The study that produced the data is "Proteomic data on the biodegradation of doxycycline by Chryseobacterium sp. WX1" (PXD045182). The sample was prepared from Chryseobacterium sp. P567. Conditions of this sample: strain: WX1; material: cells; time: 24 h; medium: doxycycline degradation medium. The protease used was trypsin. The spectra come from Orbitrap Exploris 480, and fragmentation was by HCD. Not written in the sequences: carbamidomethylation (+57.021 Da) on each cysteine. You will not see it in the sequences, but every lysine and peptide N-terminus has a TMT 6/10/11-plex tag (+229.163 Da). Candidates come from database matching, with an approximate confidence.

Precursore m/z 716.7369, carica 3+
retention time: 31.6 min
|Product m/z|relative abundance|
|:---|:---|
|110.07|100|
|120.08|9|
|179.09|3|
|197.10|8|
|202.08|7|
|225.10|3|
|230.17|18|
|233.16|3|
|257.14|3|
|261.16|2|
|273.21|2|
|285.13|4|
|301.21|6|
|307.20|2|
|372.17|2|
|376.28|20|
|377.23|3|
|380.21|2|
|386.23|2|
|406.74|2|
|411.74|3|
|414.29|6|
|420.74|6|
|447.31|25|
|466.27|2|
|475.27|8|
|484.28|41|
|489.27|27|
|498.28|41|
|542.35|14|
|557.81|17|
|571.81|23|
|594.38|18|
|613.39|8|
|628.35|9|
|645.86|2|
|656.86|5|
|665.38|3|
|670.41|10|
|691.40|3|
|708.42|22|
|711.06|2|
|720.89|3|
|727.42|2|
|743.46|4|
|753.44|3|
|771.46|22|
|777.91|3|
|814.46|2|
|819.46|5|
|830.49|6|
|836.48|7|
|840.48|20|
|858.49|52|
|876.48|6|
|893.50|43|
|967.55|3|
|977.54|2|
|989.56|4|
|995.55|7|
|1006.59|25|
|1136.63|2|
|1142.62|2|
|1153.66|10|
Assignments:
  110.07 imm(H)
  858.49 b7
  893.50 y6
  498.28 b8 2+
  489.27 b8-H2O 2+
  447.31 y2
  1006.59 y7
  571.81 b9 2+
  708.42 y4
  771.46 b6
  376.28 y1
  840.48 b7-H2O
  594.38 y3
  230.17 tag ion
  542.35 b3
  1153.66 y8
  670.41 b5
  120.08 imm(F)
  628.35 b10 2+
  197.10 int. SH-CO
  613.39 b4
  995.55 b8
  836.48 y5
  876.48 y6-NH3
  301.21 b1
  830.49 a7
  414.29 b2
  656.86 b11 2+
  819.46 y5-NH3
  989.56 y7-NH3
  743.46 a6
  285.13 int. HF
  257.14 int. HF-CO
  691.40 y4-NH3
  753.44 b6-H2O
  225.10 int. SH
  777.91 b13 2+
  967.55 a8
  720.89 b12 2+
  233.16 int. FL-CO
  645.86 y9 2+
  977.54 b8-H2O
  273.21 a1
  1136.63 y8-NH3
  711.06 precursor-NH3 3+
  1142.62 b9
  261.16 int. FL
  372.17 int. SHF
Assignment: ALQAGTSHFLGQNFAK
ID confidence: 0.99
Modified residues: only the fixed ones | Chemical formula: C92[13C]8H156N24[15N]2O26 | Theoretical neutral mass: 2147.1893 Da | Share of listed intensity explained: 86% | Measured neutral mass: 2147.189 Da